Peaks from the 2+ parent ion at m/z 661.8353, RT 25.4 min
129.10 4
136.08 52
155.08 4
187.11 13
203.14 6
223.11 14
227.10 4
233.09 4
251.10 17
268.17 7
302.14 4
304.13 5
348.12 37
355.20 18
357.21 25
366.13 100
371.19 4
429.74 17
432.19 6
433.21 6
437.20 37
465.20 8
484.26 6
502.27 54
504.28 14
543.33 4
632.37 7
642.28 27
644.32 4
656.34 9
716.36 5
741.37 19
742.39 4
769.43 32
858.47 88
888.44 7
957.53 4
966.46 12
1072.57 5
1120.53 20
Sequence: YSDVPEKFPGIA 99%
PTMs: none | Precursor mass error: +0.5 ppm | Bond coverage: 7 of 11 | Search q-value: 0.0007 | Observed mass: 1321.656 Da
Matched peaks:
mz,ion
203.14,y2
357.21,y4
504.28,y5
632.37,y6
858.47,y8
429.74,y8²⁺
1072.57,y10
251.10,b2
366.13,b3
465.20,b4
966.46,b8
1120.53,b10
233.09,b2-H2O
348.12,b3-H2O
223.11,a2
437.20,a4
155.08,internal PG
227.10,internal PE
268.17,internal PGI
302.14,internal SDV
355.20,internal PEK
502.27,internal PEKF
656.34,internal PEKFPG
136.08,Y immonium

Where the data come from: Cleavage enzyme: trypsin. For these measurements the instrument was Orbitrap Exploris 480 and fragmentation was done by HCD.